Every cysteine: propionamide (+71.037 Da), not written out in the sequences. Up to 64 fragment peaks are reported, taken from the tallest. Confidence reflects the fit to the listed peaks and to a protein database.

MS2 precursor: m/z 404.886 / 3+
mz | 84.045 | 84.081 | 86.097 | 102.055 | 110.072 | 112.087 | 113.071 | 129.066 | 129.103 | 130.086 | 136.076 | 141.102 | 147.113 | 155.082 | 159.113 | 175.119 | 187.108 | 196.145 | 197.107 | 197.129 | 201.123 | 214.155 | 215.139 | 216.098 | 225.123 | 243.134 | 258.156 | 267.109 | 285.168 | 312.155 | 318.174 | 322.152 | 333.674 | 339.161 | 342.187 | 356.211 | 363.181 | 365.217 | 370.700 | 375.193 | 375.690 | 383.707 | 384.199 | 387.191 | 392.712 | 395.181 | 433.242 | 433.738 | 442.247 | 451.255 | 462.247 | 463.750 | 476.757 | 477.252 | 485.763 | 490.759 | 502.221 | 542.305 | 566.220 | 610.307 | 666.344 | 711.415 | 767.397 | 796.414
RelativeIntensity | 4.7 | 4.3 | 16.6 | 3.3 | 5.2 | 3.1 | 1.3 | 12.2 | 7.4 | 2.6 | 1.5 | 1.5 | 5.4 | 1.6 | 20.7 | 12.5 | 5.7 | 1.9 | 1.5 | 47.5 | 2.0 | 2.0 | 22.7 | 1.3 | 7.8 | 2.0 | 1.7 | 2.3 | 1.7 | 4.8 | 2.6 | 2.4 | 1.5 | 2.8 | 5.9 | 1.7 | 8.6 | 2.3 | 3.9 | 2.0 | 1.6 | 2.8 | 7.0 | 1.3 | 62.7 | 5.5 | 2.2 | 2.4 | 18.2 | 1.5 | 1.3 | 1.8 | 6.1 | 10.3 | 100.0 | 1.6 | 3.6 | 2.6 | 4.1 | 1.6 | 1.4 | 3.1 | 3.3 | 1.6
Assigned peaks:
mz,ion
175.119,y1 +R
285.168,y4^2 +THR
342.187,y5^2 +N
392.712,y6^2 +T
442.247,y7^2 +V
485.763,y8^2 +S
542.305,y9^2 +I
243.134,b2 +EI
451.255,y3-17
666.344,y5-17
333.674,y5-17^2
767.397,y6-17
383.707,y6-18^2
384.199,y6-17^2
433.242,y7-18^2
433.738,y7-17^2
476.757,y8-18^2
477.252,y8-17^2
225.123,b2-18
312.155,b3-18
102.055,a1
215.139,a2
159.113,internal SV-28
187.108,internal SV
201.123,internal IS
216.098,internal TN
84.045,E-18 immonium
86.097,L/I immonium
110.072,H immonium
112.087,R-17 immonium
Call: EISVTNTHRR 0.99
Modified residues: none
Formula: C49H85N19O17
Explained intensity: 70%
Backbone bonds with an ion: 7 of 9
Neutral mass: 1211.636 Da

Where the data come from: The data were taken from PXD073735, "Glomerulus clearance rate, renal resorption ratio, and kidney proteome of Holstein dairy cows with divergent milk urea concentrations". Taxon: Bos taurus. Experimental condition: strain: German Holstein; material: kidney cortex and medulla; medium: total mixed ration, 15% crude protein. Proteins were digested with trypsin. MS instrument: Q Exactive HF.